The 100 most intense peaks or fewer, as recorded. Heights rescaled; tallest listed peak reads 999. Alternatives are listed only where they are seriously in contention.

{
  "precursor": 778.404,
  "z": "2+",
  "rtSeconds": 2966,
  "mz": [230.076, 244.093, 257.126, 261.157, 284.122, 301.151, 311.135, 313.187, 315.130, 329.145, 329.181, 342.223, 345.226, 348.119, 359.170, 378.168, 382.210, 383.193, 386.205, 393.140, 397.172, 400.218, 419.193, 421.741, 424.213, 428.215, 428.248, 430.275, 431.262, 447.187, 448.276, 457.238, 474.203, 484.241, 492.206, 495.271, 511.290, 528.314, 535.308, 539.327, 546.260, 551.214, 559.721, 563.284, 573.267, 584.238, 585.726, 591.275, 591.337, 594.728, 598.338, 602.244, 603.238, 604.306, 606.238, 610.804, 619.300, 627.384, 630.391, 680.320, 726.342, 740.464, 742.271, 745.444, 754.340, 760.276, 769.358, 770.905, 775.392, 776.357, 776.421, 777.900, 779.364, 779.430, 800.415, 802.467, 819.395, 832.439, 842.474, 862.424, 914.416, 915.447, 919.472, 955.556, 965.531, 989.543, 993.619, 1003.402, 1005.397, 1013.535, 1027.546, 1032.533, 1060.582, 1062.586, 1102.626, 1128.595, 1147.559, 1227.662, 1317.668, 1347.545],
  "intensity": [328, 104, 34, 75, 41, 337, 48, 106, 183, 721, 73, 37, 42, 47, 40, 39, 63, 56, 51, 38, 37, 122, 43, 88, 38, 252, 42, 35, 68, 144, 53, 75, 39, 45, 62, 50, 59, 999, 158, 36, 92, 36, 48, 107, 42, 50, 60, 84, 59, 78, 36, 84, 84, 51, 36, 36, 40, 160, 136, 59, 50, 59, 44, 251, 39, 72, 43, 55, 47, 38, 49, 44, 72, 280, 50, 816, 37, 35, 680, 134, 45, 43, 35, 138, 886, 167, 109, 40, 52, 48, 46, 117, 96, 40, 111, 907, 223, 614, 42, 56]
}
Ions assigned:
- y4, 448.28
- y5 +S, 535.31
- y7 +PI, 745.44
- y8 +G, 802.47
- y9 +Y, 965.53
- y10 +Y, 1128.60
- y11 +V, 1227.66
- b3 +DGG, 230.08
- b4 +V, 329.15
- b5 +V, 428.22
- b6 +Y, 591.28
- b7 +Y, 754.34
- b4-H2O, 311.14
- b6-H2O, 573.27
- a4, 301.15
- a5, 400.22
- a6, 563.28
- a7, 726.34
- int GGVV, 313.19
Best hit: DGGVVYYGPISSTIK
Probability correct: 99%
Other contenders: none
Molecular formula: C71H110N16O23 | Calculated monoisotopic mass: 1554.7930 Da | Bonds covered: 8 of 14 | Precursor neutral mass: 1554.793 Da | Residues the ladder does not order: D1-G3, P9-I10, S12-K15
Looks chimeric with: EVSHM[Oxidation]C[Carbamidomethyl]PFNSAAFPDSLAIAR (3+, m/z 779.37): y4 430.28, y6 630.39, b6 760.28, y8 842.47, y9 989.54, y10 1060.58, b12 1347.55

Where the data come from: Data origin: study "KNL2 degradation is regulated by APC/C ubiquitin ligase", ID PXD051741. Sample species: Arabidopsis thaliana. Sample conditions: extract: IgG bead affinity purification, in-gel tryptic digest. Digestion of the proteins employed trypsin. Run on maXis.